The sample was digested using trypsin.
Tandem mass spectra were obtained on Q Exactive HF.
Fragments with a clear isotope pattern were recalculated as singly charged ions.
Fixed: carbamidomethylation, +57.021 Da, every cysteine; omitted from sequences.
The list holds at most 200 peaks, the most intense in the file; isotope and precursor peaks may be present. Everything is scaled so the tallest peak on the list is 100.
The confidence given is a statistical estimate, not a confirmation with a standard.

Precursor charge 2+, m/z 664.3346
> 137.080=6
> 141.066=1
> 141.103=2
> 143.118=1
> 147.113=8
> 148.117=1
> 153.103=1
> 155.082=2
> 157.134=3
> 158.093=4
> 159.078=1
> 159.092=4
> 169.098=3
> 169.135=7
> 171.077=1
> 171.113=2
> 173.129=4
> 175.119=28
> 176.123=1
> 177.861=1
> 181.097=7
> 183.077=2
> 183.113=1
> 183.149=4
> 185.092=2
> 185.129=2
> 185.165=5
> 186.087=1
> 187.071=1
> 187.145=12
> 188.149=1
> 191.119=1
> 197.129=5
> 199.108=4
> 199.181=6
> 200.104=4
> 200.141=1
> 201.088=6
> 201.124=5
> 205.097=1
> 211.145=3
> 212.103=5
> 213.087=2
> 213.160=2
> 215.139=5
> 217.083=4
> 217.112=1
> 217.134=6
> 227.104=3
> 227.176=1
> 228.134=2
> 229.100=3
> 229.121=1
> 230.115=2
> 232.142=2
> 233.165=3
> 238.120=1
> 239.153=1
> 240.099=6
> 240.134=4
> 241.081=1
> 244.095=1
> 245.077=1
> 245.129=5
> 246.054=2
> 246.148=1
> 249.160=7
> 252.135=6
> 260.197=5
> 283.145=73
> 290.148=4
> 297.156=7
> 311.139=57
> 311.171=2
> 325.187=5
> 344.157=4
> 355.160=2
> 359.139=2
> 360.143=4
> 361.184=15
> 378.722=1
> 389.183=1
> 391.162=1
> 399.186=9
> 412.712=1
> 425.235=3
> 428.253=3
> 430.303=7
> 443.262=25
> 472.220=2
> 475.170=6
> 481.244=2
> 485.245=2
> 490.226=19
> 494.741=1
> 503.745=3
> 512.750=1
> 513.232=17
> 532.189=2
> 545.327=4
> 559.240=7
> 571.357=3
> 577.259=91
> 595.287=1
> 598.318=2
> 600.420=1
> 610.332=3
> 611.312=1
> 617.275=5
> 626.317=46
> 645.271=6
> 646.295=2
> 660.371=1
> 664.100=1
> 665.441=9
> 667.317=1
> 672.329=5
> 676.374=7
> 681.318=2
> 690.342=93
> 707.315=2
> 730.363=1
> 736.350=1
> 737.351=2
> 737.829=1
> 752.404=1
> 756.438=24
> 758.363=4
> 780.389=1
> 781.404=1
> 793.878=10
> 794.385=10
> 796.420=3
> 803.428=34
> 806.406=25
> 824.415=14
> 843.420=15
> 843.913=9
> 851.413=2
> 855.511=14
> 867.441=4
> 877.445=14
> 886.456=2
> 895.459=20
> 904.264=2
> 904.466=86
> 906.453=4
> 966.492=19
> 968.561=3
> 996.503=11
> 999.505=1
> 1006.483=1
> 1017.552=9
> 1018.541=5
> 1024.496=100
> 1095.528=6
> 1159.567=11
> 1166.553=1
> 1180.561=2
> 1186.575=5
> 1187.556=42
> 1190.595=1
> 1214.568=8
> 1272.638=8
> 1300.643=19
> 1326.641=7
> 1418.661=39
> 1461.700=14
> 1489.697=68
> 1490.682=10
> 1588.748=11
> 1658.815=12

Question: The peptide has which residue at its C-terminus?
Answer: K = lysine.

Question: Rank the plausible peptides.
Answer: YFLPMMDGILK, probability 0.90

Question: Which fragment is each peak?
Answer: 147.113 y1 | 148.117 y1 isotope | 260.197 y2 | 283.145 a2 | 311.139 b2 | 430.303 y4 | 545.327 y5 | 676.374 y6 | 886.456 y8-H2O | 904.466 y8 | 1017.552 y9